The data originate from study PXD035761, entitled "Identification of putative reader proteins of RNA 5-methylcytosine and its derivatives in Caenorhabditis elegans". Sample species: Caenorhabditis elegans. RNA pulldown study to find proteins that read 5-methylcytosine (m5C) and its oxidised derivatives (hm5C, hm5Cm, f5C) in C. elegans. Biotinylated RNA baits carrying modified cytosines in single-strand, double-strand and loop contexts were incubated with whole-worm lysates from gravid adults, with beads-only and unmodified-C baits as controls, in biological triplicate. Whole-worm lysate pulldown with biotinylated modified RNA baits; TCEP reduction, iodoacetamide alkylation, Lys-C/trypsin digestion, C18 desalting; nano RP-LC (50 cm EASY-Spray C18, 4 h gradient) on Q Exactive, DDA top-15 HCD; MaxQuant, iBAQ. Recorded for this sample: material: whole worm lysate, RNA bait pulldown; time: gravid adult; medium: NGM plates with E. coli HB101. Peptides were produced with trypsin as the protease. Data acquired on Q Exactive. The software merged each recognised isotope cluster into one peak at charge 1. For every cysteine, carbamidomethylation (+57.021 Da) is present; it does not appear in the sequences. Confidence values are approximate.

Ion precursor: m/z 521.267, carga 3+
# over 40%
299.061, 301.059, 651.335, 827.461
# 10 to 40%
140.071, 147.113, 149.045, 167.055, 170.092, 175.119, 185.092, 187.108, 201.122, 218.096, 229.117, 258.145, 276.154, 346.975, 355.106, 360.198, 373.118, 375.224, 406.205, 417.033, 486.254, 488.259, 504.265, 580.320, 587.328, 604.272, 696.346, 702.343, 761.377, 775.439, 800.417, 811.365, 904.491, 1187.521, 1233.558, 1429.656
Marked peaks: b7 = 761.377, y4 = 488.259, y6 = 702.343, y5 = 587.328, y1 = 175.119, y3 = 360.198
Match: FAHPPPNVDVQQGR
Posterior probability: 0.90
Alternatives: none found
Molecular formula: C69H104N22O20 | Calculated monoisotopic mass: 1560.7797 Da | Intensity explained: 11% | Bonds covered: 6 of 13 | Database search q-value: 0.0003 | Residues the ladder does not order: F1-N7, Q12-G13